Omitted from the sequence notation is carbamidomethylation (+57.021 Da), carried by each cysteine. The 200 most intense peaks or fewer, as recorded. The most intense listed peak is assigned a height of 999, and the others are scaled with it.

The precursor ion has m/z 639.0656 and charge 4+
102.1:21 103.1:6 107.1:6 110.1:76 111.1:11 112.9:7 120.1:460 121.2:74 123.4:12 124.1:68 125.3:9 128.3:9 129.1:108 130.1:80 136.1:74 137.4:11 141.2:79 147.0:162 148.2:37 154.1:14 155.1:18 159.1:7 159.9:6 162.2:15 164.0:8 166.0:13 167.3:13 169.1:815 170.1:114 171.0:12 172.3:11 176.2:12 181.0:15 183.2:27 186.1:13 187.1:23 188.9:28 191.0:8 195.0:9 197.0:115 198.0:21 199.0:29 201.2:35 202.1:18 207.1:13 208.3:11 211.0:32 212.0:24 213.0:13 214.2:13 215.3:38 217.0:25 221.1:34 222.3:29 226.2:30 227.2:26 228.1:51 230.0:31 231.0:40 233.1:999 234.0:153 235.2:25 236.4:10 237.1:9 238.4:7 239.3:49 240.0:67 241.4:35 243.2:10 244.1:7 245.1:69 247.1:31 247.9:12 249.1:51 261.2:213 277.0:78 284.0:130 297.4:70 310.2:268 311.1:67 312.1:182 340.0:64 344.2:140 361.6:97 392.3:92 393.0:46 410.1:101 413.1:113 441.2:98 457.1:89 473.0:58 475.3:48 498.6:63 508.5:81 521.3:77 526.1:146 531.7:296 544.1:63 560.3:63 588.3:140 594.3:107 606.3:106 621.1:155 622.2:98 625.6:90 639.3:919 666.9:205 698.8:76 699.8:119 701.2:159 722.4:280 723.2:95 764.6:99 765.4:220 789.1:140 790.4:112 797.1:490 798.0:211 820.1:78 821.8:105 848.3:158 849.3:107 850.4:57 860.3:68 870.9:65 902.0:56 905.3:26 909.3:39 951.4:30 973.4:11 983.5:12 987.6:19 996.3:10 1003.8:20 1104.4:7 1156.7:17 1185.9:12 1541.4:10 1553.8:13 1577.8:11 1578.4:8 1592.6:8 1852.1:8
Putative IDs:
1) M(ox)LPVDEFLPVM(ox)FDKHPVSEYK (confidence 98%)
Chemical formula: C118H177N25O34S2 | Calculated monoisotopic mass: 2552.2331 Da | Error: +0.1 ppm | Matched intensity: 39% | Cleavages seen: 11 of 20 | Precursor neutral mass: 2552.233 Da
Explained peaks: 110.1 imm. H, 120.1 imm. F, 129.1 y1-H2O, 136.1 imm. Y, 147.0 y1, 233.1 a2, 261.2 b2, 310.2 y2, 361.6 y6++, 457.1 b4, 526.1 y4, 531.7 y13+++, 625.6 y10++, 698.8 y11++, 699.8 y17+++ or b18-H2O+++, 701.2 b6, 722.4 y6, 723.2 y6 M+1, 765.4 y19+++, 797.1 y13++, 848.3 b7, 849.3 b7 M+1

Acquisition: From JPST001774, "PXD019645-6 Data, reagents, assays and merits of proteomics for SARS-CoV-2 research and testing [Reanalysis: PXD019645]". The data also support Vero E6 genome annotation and spectral libraries for DIA and PRM assays of viral proteins. Proteolysis: trypsin. Recorded on Orbitrap Fusion Lumos. The fragment scans are low resolution (about ±0.5 m/z).